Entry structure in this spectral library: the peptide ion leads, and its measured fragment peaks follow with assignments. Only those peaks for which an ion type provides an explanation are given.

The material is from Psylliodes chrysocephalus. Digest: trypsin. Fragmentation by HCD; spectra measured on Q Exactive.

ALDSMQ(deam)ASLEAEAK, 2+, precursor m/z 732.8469
{157.134, 100} [a2+]
{185.129, 54} [b2+]
{218.150, 20} [y2+]
{300.155, 28} [b3+]
{369.177, 13} [b4-H2O+]
{387.186, 17} [b4+]
{418.229, 25} [y4+]
{547.274, 20} [y5+]
{660.356, 17} [y6+]
{747.388, 39} [y7+]
{818.427, 58} [y8+]
{929.461, 11} [y9-H2O+]
{947.471, 61} [y9+]
{1078.510, 23} [y10+]
{1165.539, 24} [y11+]
{1280.569, 43} [y12+]
Probability: 0.99

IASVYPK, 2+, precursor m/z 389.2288
{70.066, 19} [imm P]
{72.081, 4} [imm V]
{84.082, 3} [imm K-NH3]
{86.097, 100} [imm L/I]
{129.102, 3} [y1-H2O+]
{136.076, 3} [imm Y]
{147.113, 4} [y1+]
{157.134, 32} [a2+]
{185.129, 18} [b2+]
{226.154, 4} [y2-H2O+]
{240.134, 2} [int ASV-H2O]
{244.166, 33} [y2+]
{258.145, 1} [int ASV]
{407.228, 6} [y3+]
{506.296, 1} [y4+]
{593.329, 13} [y5+]
{664.365, 12} [y6+]
Probability: 0.99